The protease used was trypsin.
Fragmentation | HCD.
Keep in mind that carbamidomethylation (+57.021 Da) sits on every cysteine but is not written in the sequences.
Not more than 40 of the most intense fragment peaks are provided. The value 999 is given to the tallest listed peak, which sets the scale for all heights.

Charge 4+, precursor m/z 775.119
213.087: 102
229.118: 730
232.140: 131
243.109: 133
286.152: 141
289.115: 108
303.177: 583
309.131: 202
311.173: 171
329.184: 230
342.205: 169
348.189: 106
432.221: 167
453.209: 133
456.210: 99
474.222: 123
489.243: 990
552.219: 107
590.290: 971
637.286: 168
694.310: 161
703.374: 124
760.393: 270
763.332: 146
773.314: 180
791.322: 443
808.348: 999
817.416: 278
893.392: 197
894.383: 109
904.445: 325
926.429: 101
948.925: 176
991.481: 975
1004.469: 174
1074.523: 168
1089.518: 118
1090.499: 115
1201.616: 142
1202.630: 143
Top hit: KTDEYGNPVNQVDQHGNPISSGGLTGEAGR
Probability correct: 99%
Backbone bonds with an ion: 17 of 29
Stretches of unproven order: K1-E4, N10-N17, P18-I19, G29-R30
Ions assigned:
213.087: 102 = ?
229.118: 730 = ?
232.140: 131 = y2
243.109: 133 = int. NQ
286.152: 141 = y3-NH3
289.115: 108 = int. SSGG
303.177: 583 = y3
309.131: 202 = int. HGN
311.173: 171 = int. NPV
329.184: 230 = int. GGLT
342.205: 169 = ?
348.189: 106 = ?
432.221: 167 = y4
453.209: 133 = b8 2+
456.210: 99 = b4-H2O
474.222: 123 = b4
489.243: 990 = y5
552.219: 107 = ?
590.290: 971 = y6
637.286: 168 = b5
694.310: 161 = b6
703.374: 124 = y7
760.393: 270 = y8
763.332: 146 = ?
773.314: 180 = ?
791.322: 443 = b7-NH3
808.348: 999 = b7
817.416: 278 = y9
893.392: 197 = ?
894.383: 109 = ?
904.445: 325 = y10
926.429: 101 = ?
948.925: 176 = b17 2+
991.481: 975 = y11
1004.469: 174 = b9
1074.523: 168 = ?
1089.518: 118 = ?
1090.499: 115 = ?
1201.616: 142 = y13
1202.630: 143 = y13 isotope